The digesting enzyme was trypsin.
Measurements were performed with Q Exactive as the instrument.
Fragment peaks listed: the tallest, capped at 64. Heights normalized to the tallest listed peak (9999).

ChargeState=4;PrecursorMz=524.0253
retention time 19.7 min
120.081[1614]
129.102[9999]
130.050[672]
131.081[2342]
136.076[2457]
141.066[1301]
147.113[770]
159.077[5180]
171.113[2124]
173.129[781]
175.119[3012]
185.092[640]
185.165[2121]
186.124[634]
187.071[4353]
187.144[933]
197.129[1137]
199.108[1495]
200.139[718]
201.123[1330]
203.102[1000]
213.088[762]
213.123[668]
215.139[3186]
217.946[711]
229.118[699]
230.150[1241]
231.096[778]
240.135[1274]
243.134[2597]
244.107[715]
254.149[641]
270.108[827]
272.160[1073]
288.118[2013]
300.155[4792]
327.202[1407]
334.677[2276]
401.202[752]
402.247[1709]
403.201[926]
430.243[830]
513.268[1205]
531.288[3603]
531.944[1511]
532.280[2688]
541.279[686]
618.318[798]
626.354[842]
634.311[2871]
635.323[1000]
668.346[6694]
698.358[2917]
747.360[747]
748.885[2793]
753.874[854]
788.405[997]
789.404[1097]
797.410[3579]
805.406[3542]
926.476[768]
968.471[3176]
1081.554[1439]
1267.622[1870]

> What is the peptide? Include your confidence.
TGELVPTKGEIYHHENIR, near certain, 99%

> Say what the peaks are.
a2 131.081, imm. Y 136.076, b2-H2O 141.066, b2 159.077, PT-CO internal 171.113, y1 175.119, KG internal 186.124, GE internal 187.071, VP internal 197.129, PT internal 199.108, EL-CO internal 215.139, TK internal 230.150, EL internal 243.134, b3-H2O 270.108, b3 288.118, GEL internal 300.155, PTK internal 327.202, y5²⁺ 334.677, b4 401.202, y3 402.247, PTKGE internal 513.268, y4 531.288, y13³⁺ 531.944, y8-H2O²⁺ 532.280, y8²⁺ 541.279, PTKGEI internal 626.354, y10²⁺ 634.311, y5 668.346, y12²⁺ 748.885, y13-H2O²⁺ 788.405, y13²⁺ 797.410, y6 805.406, y7 968.471, y8 1081.554, y10 1267.622

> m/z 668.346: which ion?
m/z 668.346 is assigned as y5, that is, the last 5 residues (HENIR), charge 1+.

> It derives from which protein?
Elongation factor 3 (CC77DRAFT_1023106, A0A177DEN4, Alternaria alternata), residues 736 to 753; the same sequence is also encoded elsewhere (other genes: 1).

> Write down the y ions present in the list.
y1, y3, y4, y5, y6, y7, y8, y10, y12 and y13.